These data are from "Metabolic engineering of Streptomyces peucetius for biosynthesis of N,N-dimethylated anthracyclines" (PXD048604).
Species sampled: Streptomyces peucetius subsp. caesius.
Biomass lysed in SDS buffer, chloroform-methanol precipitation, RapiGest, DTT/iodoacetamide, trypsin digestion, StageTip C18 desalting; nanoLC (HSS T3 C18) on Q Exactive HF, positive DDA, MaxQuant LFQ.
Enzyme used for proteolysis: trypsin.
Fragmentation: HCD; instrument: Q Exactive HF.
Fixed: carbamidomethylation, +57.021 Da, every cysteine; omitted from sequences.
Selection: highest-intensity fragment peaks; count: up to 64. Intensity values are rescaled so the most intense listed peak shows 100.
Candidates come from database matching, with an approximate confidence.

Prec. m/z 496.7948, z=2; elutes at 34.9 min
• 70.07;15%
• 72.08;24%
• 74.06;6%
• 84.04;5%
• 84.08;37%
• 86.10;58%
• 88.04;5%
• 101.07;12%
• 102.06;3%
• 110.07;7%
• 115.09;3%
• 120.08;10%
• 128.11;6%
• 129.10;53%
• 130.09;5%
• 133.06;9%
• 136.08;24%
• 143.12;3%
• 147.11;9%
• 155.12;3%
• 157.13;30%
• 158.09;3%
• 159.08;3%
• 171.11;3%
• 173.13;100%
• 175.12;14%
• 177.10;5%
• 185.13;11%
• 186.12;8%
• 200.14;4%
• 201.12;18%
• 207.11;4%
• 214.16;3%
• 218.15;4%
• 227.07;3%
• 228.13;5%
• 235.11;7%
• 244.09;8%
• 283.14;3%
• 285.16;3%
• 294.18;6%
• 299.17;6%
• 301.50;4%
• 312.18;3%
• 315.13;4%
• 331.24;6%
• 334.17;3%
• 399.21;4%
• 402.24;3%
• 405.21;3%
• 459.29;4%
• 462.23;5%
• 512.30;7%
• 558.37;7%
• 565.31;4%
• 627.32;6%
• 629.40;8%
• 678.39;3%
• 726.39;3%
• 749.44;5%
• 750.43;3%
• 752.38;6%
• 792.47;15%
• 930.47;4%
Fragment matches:
72.08 → immonium V
74.06 → a_1
84.04 → immonium Q-NH3
84.08 → immonium K-NH3
86.10 → immonium L/I
101.07 → immonium Q
129.10 → y_1-H2O
130.09 → y_1-NH3
136.08 → immonium Y
143.12 → int(AV-CO)
147.11 → y_1
157.13 → int(LA-CO)
171.11 → int(AV)
173.13 → a_2
185.13 → int(LA)
200.14 → y_2-H2O
201.12 → b_2
207.11 → int(YA-CO)
218.15 → y_2
228.13 → int(VQ)
235.11 → int(YA)
299.17 → int(AVQ)
331.24 → y_3
334.17 → int(VYA)
459.29 → y_4
629.40 → y_6
792.47 → y_7
Leading candidate: TVYAVQLAK
Match confidence: very strong, 99%
Other contenders: n/a
Mods: none | Precursor error: +4.8 ppm | Bond coverage: 6 of 8 | Species: Streptomyces peucetius | Neutral mass: 991.575 Da | Stretches of unproven order: T1-V2, A4-V5